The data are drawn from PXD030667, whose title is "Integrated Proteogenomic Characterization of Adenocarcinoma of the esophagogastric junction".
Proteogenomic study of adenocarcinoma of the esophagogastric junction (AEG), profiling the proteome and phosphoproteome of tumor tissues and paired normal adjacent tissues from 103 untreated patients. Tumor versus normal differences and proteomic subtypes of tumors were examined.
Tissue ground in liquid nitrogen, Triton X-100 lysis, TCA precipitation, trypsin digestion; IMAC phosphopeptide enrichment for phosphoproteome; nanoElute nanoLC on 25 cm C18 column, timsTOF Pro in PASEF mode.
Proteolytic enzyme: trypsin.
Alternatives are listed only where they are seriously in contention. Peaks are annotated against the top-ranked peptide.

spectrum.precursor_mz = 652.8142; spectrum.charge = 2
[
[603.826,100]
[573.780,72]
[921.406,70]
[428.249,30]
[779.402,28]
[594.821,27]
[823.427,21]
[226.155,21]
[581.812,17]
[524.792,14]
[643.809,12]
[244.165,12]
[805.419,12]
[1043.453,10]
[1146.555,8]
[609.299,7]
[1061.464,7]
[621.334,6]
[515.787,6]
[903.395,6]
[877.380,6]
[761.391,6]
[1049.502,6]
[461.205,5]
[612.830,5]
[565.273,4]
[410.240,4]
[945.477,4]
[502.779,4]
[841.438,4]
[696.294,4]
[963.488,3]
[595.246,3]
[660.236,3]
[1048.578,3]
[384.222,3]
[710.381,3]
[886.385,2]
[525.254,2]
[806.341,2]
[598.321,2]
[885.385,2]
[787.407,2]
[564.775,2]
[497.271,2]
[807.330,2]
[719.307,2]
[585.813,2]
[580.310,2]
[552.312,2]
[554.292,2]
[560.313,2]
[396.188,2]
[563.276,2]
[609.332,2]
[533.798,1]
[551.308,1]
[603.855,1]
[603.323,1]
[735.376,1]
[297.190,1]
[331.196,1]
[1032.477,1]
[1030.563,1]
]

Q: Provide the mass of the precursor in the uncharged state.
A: Evaluating 2 × (m/z − 1.00728) gives 1303.614 Da.

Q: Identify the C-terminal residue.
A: K (lysine).

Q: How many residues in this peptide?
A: Its length is 12 residues.

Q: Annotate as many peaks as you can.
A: y2-18 = 226.16; y2 = 244.17; internal APK = 297.19; y3 = 331.20; b4 = 384.22; y4-18 = 410.24; y4 = 428.25; y8(2+) = 461.21; y5-98 = 497.27; y10-98(2+) = 524.79; y9(2+) = 525.25; internal PKPQT = 552.31; y11-98(2+) = 560.31; y10-18(2+) = 564.78; y10-17(2+) = 565.27; y10(2+) = 573.78; y5 = 595.25; y6-98 = 598.32; parent-98(2+) = 603.83; y11(2+) = 609.30; b6 = 609.33; parent-18(2+) = 643.81; y6 = 696.29; b7 = 710.38; internal PKPQTS(ph) = 719.31; b8-98 = 779.40; y7-18 = 806.34; y7-17 = 807.33; y8-98 = 823.43; b8 = 877.38; y8-18 = 903.40; y8 = 921.41; b10-98 = 963.49; y9-17 = 1032.48; b10-18 = 1043.45; y10-98 = 1048.58; y9 = 1049.50; b10 = 1061.46; y10 = 1146.56

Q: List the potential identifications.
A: SAPKPQTS(ph)PSPK
How sure: 0.99

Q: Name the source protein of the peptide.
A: Adenylyl cyclase-associated protein 1 (CAP1, Q01518), residues 301 to 312.

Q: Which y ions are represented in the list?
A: y2, y3, y4, y5, y6, y8, y9, y10 and y11.

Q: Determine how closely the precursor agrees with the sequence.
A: Expected m/z 652.8159; deviation -2.7 ppm.

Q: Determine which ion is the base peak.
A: The m/z 603.826 peak is parent-98(2+), meaning the whole peptide after loss of phosphoric acid.